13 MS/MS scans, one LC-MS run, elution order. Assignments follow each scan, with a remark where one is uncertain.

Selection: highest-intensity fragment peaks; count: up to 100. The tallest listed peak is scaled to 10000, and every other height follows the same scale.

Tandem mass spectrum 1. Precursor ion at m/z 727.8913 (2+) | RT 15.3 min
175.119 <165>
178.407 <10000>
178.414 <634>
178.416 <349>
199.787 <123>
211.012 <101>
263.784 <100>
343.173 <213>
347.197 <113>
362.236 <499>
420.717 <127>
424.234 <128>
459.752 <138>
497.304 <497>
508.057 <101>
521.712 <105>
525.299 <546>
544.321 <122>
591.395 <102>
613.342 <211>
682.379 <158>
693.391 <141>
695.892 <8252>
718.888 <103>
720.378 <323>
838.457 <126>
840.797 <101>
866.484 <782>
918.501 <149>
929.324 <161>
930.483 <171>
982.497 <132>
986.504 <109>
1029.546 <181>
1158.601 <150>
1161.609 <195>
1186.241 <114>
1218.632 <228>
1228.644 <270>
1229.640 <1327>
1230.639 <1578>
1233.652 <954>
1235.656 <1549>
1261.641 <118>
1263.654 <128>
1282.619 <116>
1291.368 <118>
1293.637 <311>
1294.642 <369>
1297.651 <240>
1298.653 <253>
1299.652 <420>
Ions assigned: y1 175.119; y5 544.321; y9 930.483; b1 362.236; b2 525.299; b4 693.391; b7 982.497; y3-NH3 343.173; y9-CH4SO 866.484; y10-CH4SO 1029.546; b7-CH4SO 918.501; a2 497.304; precursor-CH4SO^2+ 695.892; precursor-H2O^2+ 718.888
Proposed peptide: [TMTpro]-GYPAM[Oxidation]AAINAR
Confidence: 85%
Precursor error: +0.6 ppm
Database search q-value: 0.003
Protein: Protein disulfide-isomerase A6 (PDIA6, Q15084)
Species: Homo sapiens
Termini: one end was not made by the enzyme
Residues the ladder does not order: P3-A4, M5-A6, I8-A10

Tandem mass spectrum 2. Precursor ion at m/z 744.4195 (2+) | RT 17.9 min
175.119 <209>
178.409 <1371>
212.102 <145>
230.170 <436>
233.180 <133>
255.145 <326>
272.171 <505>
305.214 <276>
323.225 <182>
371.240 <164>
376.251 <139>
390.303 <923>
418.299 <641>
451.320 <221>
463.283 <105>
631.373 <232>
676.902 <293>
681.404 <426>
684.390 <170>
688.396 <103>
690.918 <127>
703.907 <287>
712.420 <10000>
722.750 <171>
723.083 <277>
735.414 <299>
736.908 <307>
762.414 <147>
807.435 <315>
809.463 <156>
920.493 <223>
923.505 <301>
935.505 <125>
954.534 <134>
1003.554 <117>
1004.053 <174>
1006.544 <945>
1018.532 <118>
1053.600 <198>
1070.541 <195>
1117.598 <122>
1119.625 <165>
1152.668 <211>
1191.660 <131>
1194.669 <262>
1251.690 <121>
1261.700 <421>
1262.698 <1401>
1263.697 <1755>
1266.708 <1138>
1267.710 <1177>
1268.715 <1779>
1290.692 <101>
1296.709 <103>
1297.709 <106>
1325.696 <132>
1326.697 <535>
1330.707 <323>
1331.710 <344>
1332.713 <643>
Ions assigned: y1 175.119; y2 272.171; y3 371.240; y6 681.404; y7 809.463; y8 923.505; y9 1070.541; b1 418.299; b4 807.435; b6 1018.532; b7 1117.598; y2-NH3 255.145; y9-CH4SO 1006.544; b6-CH4SO 954.534; b7-CH4SO 1053.600; b8-CH4SO 1152.668; a1 390.303; precursor-CH4SO^2+ 712.420; precursor-H2O^2+ 735.414; tag ion 305.214
Proposed peptide: [TMTpro]-IM[Oxidation]NQPNVVPR
Confidence: 90%
Precursor error: -0.4 ppm
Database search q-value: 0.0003
Protein: UDP-glucose:glycoprotein glucosyltransferase 1 (UGGT1, Q9NYU2)
Species: Homo sapiens
Termini: one end was not made by the enzyme
Residues the ladder does not order: P5-N6

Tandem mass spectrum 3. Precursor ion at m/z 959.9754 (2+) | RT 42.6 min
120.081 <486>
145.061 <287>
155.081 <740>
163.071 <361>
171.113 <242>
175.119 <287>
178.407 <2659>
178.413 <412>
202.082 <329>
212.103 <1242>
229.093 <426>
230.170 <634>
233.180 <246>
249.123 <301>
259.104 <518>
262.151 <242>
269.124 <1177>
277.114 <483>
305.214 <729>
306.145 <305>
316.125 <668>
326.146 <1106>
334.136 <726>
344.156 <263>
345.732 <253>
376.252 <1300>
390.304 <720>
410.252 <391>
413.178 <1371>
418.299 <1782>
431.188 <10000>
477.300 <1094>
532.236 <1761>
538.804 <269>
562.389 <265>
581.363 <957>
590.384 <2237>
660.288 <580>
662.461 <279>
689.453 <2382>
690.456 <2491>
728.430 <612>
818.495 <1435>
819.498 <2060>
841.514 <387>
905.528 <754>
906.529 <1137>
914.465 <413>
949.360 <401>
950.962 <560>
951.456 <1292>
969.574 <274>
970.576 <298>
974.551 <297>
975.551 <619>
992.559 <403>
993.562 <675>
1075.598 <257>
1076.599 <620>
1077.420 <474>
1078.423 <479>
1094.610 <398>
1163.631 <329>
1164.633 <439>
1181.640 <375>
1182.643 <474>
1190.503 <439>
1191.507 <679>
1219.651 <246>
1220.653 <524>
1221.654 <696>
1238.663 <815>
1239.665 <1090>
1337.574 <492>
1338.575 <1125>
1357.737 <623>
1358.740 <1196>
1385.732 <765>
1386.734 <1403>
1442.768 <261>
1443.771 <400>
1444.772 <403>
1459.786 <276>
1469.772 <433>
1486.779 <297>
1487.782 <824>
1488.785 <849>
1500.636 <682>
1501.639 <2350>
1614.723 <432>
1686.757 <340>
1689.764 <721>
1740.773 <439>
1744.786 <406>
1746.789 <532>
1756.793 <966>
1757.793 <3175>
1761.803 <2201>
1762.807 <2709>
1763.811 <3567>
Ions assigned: y1 175.119; y2 262.151; y5 660.288; y7 949.360; y8 1077.420; y9 1190.503; y10 1337.574; y11 1500.636; b1 418.299; b2 581.363; b3 728.430; b4 841.514; b5 969.574; a1 390.304; precursor-NH3^2+ 950.962; Imm-F 120.081; tag ion 305.214; precursor-NH3^2+ M+1 951.456; b5 M+1 970.576; y8 M+1 1078.423; y9 M+1 1191.507; y10 M+1 1338.575; y11 M+1 1501.639
Proposed peptide: [TMTpro]-LYFLQC[Carbamidomethyl]ETC[Carbamidomethyl]HSR as its M+1 isotope
Confidence: 80%

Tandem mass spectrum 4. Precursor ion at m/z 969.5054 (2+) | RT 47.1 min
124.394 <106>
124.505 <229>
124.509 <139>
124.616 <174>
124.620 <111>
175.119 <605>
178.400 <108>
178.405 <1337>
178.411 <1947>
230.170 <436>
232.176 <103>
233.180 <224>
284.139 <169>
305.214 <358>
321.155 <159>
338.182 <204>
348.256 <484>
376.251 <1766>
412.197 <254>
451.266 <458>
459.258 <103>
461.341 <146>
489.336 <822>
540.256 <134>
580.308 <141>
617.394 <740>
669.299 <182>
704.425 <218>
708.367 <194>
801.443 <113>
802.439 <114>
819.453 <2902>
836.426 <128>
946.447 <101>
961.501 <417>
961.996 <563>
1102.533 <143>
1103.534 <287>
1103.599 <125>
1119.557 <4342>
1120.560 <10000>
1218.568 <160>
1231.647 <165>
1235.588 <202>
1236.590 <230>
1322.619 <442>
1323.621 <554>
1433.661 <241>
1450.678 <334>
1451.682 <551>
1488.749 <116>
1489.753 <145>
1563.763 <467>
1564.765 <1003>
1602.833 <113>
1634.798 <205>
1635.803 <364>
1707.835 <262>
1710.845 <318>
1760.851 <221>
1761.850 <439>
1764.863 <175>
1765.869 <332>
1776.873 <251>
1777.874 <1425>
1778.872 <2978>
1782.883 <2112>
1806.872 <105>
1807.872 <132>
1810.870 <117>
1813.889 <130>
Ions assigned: y1 175.119; y2 338.182; y3 451.266; y4 580.308; y5 708.367; y6 836.426; y8 1119.557; b1 376.251; b2 489.336; b3 617.394; b4 704.425; b5 819.453; y2-NH3 321.155; y8-NH3 1102.533; b5-H2O 801.443; a1 348.256; a2 461.341; int(PWQ) 412.197; int(PWQQ) 540.256; int(PWQQE) 669.299; tag ion 305.214; b5-H2O M+1 802.439
Proposed peptide: [TMTpro]-ALQSDPWQQELYR
Confidence: 99%
Precursor error: -0.3 ppm
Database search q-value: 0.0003
Protein: Very long-chain specific acyl-CoA dehydrogenase, mitochondrial (ACADVL, P49748)
Species: Homo sapiens
Termini: one end was not made by the enzyme
Residues the ladder does not order: P6-W7

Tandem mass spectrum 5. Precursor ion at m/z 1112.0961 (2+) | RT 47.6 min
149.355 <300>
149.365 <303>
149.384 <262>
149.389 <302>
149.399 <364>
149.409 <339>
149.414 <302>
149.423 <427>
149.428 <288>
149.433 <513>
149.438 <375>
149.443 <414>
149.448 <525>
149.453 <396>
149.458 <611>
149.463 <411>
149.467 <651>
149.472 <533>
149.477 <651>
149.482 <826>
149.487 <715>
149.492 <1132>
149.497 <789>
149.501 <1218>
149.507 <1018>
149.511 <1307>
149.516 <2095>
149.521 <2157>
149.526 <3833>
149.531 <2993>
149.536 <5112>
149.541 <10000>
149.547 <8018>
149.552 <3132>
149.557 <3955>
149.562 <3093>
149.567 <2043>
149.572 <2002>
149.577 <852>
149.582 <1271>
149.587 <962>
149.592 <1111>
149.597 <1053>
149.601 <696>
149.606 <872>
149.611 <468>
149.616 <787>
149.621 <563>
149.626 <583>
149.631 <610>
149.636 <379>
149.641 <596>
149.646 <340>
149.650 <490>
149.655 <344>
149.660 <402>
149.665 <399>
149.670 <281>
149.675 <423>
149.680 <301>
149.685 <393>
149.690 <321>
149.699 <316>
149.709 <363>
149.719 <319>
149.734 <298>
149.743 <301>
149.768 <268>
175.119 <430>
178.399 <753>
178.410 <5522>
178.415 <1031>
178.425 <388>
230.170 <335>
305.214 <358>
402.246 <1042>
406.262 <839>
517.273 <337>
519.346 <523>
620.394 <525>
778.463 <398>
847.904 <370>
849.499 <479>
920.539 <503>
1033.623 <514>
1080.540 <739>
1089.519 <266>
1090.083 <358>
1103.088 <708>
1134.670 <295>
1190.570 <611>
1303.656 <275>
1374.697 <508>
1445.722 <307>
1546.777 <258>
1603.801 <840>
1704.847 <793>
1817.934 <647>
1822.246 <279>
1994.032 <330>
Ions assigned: y1 175.119; y3 402.246; y4 517.273; y9 1089.519; y10 1190.570; y11 1303.656; y12 1374.697; y13 1445.722; y14 1546.777; y15 1603.801; y16 1704.847; y17 1817.934; b1 406.262; b2 519.346; b3 620.394; b5 778.463; b6 849.499; b7 920.539; b8 1033.623; b9 1134.670; precursor-H2O^2+ 1103.088; tag ion 305.214
Proposed peptide: [TMTpro]-TLTGTAALTVQ[Deamidated]SQEDNLR
Confidence: 55%
Close rivals: [TMTpro]-TLTGTAALTVQSQ[Deamidated]EDNLR [35%]
Localization is not certain.
Protein: Leukotriene A-4 hydrolase (LTA4H, P09960)
Species: Homo sapiens

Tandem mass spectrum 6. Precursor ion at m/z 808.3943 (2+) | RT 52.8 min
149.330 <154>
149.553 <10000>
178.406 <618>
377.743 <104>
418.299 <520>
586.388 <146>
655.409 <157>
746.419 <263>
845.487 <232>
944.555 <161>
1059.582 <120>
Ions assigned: b1 418.299; b3 586.388; b4 746.419; b5 845.487; b6 944.555; b7 1059.582
Proposed peptide: [TMTpro]-LPAC[Carbamidomethyl]VVDC[Carbamidomethyl]GTGY
Confidence: 90%
Precursor error: +2.1 ppm
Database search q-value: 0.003
Protein: Actin-related protein 3 (ACTR3, P61158)
Species: Homo sapiens
Termini: one end was not made by the enzyme
Residues the ladder does not order: P2-A3, C8-Y12

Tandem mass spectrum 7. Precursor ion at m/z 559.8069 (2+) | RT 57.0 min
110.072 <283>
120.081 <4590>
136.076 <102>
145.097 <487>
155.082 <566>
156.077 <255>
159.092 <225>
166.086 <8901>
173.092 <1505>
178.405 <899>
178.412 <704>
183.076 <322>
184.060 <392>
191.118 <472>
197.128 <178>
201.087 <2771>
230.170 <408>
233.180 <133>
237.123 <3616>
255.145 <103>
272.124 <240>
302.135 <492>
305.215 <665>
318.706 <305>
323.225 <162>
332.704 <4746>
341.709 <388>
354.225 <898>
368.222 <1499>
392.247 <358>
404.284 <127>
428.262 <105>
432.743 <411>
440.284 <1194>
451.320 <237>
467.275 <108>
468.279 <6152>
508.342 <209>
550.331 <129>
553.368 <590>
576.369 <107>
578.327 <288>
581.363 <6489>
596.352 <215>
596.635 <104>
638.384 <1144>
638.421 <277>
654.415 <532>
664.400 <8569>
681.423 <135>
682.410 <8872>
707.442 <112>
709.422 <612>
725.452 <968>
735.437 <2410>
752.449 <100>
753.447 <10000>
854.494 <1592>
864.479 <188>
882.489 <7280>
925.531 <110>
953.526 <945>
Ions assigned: y1 166.086; y2 237.123; b1 468.279; b2 581.363; b3 682.410; b4 753.447; b5 882.489; b6 953.526; b3-H2O 664.400; b4-H2O 735.437; b5-H2O 864.479; a1 440.284; a2 553.368; a3 654.415; a4 725.452; a5 854.494; a6 925.531; int(TA-CO) 145.097; int(TA-H2O) 155.082; int(TA) 173.092; int(AE-H2O) 183.076; int(AE) 201.087; int(AEA) 272.124; int(TAE) 302.135; Imm-F 120.081; Imm-Y 136.076; tag ion 305.215
Proposed peptide: [TMTpro]-YLTAEAF
Confidence: 99%
Precursor error: +1.1 ppm
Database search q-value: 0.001
Protein: Fascin (FSCN1, Q16658)
Species: Homo sapiens
Termini: one end was not made by the enzyme
Residues the ladder does not order: none

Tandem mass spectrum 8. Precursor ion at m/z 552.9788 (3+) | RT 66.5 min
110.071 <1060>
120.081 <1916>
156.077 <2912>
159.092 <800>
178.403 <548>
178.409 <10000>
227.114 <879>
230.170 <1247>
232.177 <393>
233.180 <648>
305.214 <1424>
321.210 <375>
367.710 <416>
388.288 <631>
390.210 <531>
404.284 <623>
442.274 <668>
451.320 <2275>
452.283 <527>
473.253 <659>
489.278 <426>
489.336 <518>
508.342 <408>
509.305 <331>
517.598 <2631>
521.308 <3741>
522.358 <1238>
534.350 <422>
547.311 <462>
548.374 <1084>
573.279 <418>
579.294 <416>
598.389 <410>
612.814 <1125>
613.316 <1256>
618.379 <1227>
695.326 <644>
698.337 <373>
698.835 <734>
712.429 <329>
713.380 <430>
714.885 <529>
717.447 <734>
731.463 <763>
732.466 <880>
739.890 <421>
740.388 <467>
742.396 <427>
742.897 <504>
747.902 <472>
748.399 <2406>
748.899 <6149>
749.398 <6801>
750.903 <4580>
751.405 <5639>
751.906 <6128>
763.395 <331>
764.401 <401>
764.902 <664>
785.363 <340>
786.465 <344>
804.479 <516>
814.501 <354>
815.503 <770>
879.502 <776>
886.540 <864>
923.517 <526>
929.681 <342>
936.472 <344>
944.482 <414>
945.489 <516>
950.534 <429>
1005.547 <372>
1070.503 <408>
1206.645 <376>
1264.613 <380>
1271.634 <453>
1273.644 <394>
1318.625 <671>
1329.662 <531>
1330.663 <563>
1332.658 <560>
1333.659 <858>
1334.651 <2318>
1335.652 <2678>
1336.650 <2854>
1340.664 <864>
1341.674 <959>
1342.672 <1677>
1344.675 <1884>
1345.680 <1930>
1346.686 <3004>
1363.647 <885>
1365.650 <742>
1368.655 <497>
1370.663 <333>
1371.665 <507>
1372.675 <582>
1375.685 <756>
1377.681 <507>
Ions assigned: y1 451.320; y2 598.389; y3 712.429; y5 936.472; b1 452.283; b2 509.305; Imm-F 120.081; tag ion 305.214
Proposed peptide: [TMTpro]-FGVLSDNFK[TMTpro] and a sodium ion in place of a proton (+21.982 Da), position not fixed by the fragments
Confidence: 40%

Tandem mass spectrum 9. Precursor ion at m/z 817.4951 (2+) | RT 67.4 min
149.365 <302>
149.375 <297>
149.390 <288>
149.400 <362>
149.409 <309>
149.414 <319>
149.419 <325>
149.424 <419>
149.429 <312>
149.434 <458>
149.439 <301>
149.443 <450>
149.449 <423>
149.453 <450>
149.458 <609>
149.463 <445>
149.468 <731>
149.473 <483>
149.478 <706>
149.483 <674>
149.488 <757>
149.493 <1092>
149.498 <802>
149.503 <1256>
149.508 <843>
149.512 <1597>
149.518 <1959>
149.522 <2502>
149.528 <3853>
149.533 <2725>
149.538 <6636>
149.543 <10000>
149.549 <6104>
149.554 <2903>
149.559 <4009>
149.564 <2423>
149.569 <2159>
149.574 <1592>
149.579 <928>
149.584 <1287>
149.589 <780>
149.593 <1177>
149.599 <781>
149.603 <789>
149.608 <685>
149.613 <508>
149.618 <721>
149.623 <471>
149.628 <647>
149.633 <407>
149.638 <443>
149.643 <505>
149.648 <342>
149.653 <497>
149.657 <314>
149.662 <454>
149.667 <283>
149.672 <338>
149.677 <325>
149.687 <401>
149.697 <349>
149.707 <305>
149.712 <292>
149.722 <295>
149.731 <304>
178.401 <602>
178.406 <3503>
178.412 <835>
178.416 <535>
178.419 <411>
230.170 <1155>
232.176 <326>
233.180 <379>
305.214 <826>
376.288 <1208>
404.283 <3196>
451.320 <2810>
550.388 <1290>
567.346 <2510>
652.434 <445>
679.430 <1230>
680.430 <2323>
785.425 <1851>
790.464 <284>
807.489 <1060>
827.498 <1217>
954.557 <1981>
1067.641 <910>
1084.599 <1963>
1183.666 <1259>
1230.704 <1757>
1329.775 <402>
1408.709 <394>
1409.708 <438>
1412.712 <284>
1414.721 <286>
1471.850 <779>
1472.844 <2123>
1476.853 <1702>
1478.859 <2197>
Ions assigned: y1 451.320; y2 550.388; y3 679.430; y4 807.489; y5 954.557; y6 1067.641; y7 1230.704; b1 404.283; b2 567.346; b3 680.430; b4 827.498; b6 1084.599; b7 1183.666; y4-NH3 790.464; a1 376.288; a3 652.434; tag ion 305.214
Proposed peptide: [TMTpro]-VYIFQEVK[TMTpro]
Confidence: 99%
Precursor error: +1.2 ppm
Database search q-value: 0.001
Protein: Plastin-3 (PLS3, P13797)
Species: Homo sapiens
Termini: one end was not made by the enzyme
Residues the ladder does not order: none

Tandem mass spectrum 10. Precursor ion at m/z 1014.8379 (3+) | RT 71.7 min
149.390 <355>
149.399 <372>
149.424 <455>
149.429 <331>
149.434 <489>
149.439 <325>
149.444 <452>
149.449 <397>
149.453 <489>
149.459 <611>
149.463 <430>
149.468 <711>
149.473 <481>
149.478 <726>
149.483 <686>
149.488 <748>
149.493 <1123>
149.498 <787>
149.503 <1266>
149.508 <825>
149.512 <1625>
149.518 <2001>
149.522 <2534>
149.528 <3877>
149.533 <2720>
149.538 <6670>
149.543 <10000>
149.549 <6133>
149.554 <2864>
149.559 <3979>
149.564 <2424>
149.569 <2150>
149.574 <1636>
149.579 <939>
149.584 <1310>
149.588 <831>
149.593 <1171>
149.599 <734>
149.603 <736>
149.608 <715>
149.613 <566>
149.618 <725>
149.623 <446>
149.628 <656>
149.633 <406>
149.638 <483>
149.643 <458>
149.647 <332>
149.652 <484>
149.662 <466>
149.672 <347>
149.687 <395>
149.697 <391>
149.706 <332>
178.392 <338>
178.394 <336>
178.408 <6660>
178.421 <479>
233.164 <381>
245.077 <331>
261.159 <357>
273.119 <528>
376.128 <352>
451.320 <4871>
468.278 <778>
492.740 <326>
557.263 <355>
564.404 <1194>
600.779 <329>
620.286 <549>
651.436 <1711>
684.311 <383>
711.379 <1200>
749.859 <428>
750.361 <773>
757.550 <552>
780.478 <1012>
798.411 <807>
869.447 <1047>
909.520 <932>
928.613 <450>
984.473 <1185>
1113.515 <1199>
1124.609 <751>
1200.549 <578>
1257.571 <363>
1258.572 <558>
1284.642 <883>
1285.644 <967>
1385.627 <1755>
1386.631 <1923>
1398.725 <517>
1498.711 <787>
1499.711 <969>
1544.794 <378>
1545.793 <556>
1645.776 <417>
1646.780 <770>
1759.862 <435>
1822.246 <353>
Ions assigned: y1 451.320; y2 564.404; y3 651.436; y4 780.478; y5 909.520; y7 1124.609; y8 1284.642; y10 1544.794; b1 468.278; b3 711.379; b4 798.411; b5 869.447; b6 984.473; b7 1113.515; b8 1200.549; b9 1257.571; b10 1385.627; b11 1498.711; b12 1645.776; b9 M+1 1258.572; y8 M+1 1285.644; b10 M+1 1386.631; b11 M+1 1499.711; y10 M+1 1545.793; b12 M+1 1646.780
Proposed peptide: [TMTpro]-YGWSADESGQIFIC[Carbamidomethyl]SQEESIK[TMTpro]
Confidence: 99%
Precursor error: -0.6 ppm
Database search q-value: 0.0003
Protein: Eukaryotic translation initiation factor 3 subunit K (EIF3K, Q9UBQ5)
Species: Homo sapiens
Residues the ladder does not order: G2-W3, S15-Q16

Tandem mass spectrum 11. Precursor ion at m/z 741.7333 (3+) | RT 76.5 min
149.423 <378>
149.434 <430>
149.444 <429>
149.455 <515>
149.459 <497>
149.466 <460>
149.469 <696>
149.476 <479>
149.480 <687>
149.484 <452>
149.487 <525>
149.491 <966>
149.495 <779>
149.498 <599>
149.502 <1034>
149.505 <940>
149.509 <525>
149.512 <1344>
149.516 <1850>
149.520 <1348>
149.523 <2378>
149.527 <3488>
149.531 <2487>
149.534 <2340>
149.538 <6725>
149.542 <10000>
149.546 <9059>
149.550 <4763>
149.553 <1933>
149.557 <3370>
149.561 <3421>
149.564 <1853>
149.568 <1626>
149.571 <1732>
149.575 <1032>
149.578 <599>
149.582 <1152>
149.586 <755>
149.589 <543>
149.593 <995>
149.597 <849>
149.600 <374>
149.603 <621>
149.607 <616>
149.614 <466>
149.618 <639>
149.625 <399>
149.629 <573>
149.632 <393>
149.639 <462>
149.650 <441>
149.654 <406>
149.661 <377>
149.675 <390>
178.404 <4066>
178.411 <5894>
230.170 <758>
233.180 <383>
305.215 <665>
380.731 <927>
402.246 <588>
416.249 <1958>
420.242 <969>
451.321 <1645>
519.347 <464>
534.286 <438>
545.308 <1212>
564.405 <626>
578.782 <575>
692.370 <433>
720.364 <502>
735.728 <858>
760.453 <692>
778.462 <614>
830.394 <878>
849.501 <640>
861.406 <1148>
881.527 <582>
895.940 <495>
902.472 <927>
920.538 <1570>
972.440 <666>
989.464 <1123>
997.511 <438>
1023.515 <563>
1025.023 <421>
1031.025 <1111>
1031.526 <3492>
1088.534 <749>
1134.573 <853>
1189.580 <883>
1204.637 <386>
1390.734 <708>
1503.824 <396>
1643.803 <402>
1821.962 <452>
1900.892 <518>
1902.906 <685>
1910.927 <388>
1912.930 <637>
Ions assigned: nothing assigned
Proposed peptide: no peptide assigned

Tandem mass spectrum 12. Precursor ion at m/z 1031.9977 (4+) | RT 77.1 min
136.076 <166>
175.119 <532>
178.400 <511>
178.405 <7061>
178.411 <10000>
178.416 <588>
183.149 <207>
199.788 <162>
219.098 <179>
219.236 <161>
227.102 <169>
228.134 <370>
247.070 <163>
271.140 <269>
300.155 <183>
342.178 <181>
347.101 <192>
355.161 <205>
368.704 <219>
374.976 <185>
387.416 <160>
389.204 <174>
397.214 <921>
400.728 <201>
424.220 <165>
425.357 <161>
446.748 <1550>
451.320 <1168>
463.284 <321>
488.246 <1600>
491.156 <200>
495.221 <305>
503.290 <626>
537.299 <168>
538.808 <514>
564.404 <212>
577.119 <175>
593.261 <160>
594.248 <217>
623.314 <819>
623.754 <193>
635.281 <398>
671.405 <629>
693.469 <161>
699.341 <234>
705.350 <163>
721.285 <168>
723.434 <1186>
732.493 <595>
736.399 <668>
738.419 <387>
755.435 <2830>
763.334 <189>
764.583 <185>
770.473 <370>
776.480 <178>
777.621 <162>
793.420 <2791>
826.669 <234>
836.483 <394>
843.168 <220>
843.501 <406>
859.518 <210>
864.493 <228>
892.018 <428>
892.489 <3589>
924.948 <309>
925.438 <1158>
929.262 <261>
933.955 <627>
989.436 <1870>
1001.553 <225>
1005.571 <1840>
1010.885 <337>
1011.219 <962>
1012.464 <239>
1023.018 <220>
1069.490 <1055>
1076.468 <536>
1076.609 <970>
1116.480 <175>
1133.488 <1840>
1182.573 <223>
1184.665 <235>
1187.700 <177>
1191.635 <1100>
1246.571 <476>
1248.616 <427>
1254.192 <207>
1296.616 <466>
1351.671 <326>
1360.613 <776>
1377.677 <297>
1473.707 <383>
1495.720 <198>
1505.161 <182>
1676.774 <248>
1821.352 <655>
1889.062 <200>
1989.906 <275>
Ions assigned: y1 175.119; y4 488.246; y5 635.281; y6 763.334; y8 989.436; y8^2+ 495.221; y9 1076.468; y10 1133.488; y11 1246.571; y12 1360.613; y13 1473.707; b2 463.284; b3 623.314; b4 736.399; b5 793.420; b6 892.489; b7 1005.571; b8 1076.609; b9 1191.635; b10 1351.671; b12 1495.720; y6-CH4SO 699.341; y8-CH4SO 925.438; y9-CH4SO 1012.464; y10-CH4SO 1069.490; y11-CH4SO 1182.573; y12-CH4SO 1296.616; a6 864.493; int(GVA) 228.134; int(NGV) 271.140; int(LAD) 300.155; int(NGVA) 342.178; int(ADC[Carbamidomethyl]) 347.101; int(PEQ) 355.161
Proposed peptide: [TMTpro]-SAC[Carbamidomethyl]LGVLADC[Carbamidomethyl]GSSINGVAVGAADNSINLGSPEQM[Oxidation]PSER as its M+1 isotope
Confidence: 98%
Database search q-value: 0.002
Protein: Proteasomal ATPase-associated factor 1 (PAAF1, Q9BRP4)
Species: Homo sapiens
Residues the ladder does not order: S1-A2, G11-S12, S13-S25, P31-E32, P35-E37

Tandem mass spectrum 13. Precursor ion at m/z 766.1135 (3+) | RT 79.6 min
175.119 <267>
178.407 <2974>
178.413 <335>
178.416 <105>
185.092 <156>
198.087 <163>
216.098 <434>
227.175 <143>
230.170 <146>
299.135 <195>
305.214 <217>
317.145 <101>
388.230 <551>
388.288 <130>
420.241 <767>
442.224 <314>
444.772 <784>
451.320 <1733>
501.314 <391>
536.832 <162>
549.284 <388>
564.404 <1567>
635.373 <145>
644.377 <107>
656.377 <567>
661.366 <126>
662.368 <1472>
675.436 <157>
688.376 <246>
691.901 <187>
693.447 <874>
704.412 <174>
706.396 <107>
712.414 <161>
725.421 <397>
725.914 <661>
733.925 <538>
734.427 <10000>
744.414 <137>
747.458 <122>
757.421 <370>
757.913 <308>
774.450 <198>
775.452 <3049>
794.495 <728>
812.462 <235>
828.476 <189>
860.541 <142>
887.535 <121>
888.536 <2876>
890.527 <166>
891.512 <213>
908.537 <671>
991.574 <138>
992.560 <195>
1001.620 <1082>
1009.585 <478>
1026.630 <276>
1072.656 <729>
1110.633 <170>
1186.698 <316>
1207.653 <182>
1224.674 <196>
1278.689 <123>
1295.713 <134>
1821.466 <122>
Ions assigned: y1 451.320; y2 564.404; y3 693.447; y4 794.495; y5 908.537; y6 1009.585; y7 1110.633; y8 1224.674; y9 1295.713; b1 420.241; b2 549.284; b3 662.368; b4 775.452; b5 888.536; b6 1001.620; b7 1072.656; b8 1186.698; y3-H2O 675.436; y5-H2O 890.527; y5-NH3 891.512; y6-H2O 991.574; y6-NH3 992.560; y8-NH3 1207.653; y9-NH3 1278.689; a4 747.458; a5 860.541; int(NT-H2O) 198.087; int(NT) 216.098; int(II) 227.175; int(NTT-H2O) 299.135; int(NTT) 317.145; tag ion 305.214
Proposed peptide: [TMTpro]-N[Deamidated]EIIILANTTNTELK[TMTpro]
Confidence: 99%
Precursor error: +0.2 ppm
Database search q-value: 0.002
Protein: Twinfilin-1 (TWF1, Q12792)
Species: Homo sapiens
Residues the ladder does not order: none

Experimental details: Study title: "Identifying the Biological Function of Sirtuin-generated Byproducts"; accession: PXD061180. The material is from Homo sapiens. Cleaved with trypsin. Instrument: Orbitrap Fusion Lumos, HCD.